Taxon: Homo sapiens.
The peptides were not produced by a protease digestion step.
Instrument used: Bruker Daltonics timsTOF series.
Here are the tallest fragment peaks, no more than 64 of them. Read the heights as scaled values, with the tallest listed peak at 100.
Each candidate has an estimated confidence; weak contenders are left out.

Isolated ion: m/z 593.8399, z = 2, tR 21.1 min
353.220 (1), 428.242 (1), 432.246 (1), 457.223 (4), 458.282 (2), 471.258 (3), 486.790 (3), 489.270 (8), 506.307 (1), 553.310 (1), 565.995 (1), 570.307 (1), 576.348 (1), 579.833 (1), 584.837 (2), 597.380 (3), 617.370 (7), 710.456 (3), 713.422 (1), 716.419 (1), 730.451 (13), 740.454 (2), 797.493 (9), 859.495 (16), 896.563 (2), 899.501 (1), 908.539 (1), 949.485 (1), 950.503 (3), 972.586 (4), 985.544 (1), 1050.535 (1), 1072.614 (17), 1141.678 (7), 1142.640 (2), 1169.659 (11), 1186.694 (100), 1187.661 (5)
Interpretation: DVIELKGVSAR [99%]
Modified residues: none; Calculated monoisotopic mass: 1185.6717 Da; Precursor mass error: -5.5 ppm; Bond coverage: 7 of 10; Source protein: Kelch-like protein 26 (KLHL26, Q53HC5); Location: 102-112; Organism: Homo sapiens; Observed mass: 1185.665 Da; Residues whose order the peaks leave open: D1-V2, V8-S9, A10-R11
Matched peaks: 428.24 -> ELKG internal; 432.25 -> y4; 457.22 -> b4; 471.26 -> b9^2+; 486.79 -> y9^2+; 489.27 -> y5; 570.31 -> b5; 584.84 -> p-H2O^2+; 617.37 -> y6; 713.42 -> y7-NH3; 730.45 -> y7; 859.50 -> y8; 972.59 -> y9